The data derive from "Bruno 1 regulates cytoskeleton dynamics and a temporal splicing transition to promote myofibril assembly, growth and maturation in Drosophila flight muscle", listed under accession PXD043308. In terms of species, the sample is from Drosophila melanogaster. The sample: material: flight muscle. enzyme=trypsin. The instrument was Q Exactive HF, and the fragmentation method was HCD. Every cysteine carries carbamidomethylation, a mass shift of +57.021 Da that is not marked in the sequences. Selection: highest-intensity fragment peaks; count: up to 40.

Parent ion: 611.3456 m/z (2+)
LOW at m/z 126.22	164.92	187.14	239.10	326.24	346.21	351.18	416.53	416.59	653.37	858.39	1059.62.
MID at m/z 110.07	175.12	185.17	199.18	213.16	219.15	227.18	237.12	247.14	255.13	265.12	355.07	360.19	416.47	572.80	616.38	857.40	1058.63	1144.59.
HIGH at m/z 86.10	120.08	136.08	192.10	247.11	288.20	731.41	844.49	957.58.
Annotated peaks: 86.10 imm L/I | 136.08 imm Y | 175.12 y1 | 199.18 internal LL-28 | 227.18 internal LL | 237.12 a2 | 247.11 b2-18 | 265.12 b2 | 288.20 y2 | 360.19 b3-18 | 616.38 y5 | 731.41 y6 | 844.49 y7 | 957.58 y8 | 1058.63 y9
Best match: YTLLDNTLLR 99%
PTMs: none
Calculated monoisotopic mass: 1220.6765 Da
Precursor mass error: +0.1 ppm
Matched intensity: 65%
Bonds covered: 7 of 9
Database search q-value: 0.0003
Observed mass: 1220.677 Da